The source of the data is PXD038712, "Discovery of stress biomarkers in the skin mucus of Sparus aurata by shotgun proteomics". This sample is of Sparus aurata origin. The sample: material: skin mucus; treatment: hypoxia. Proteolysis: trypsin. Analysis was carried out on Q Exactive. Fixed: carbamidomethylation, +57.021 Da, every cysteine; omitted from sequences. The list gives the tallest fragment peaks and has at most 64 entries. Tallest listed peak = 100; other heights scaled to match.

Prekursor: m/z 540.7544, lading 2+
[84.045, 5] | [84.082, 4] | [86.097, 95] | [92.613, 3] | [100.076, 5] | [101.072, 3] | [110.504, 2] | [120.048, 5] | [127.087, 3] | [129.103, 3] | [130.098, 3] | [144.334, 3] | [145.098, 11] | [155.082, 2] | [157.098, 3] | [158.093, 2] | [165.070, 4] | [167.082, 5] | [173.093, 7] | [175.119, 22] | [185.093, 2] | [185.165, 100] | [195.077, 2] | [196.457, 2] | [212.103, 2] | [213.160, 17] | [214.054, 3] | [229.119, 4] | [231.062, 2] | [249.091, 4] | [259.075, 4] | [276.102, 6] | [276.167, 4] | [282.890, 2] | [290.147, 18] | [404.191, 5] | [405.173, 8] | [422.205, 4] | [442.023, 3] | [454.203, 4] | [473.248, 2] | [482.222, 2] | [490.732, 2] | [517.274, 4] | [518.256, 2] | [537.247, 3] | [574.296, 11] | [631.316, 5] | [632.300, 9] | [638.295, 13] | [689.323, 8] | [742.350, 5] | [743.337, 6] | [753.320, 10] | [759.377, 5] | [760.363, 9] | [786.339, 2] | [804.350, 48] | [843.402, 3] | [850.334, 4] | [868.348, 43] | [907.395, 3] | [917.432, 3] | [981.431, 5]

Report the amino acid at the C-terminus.
Arginine, symbol R.

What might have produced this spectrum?
- VIDDTNM[+15.9949]TR, confident, 99%

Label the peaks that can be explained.
86.097 -> L/I immonium; 158.093 -> y1-NH3; 175.119 -> y1; 185.165 -> a2; 213.160 -> b2; 229.119 -> internal ID; 231.062 -> internal DD; 249.091 -> internal M[+15.9949]T; 276.167 -> y2; 473.248 -> y4-CH4SO; 537.247 -> y4; 574.296 -> y5-CH4SO; 638.295 -> y5; 689.323 -> y6-CH4SO; 753.320 -> y6; 804.350 -> y7-CH4SO; 850.334 -> y7-H2O; 868.348 -> y7; 917.432 -> y8-CH4SO; 981.431 -> y8
Likely also present: ATM[+15.9949]QNLNDR, charge 2, m/z 539.75; its peaks: 173.093 -> b2; 290.147 -> y2; 404.191 -> y3; 517.274 -> y4; 631.316 -> y5; 759.377 -> y6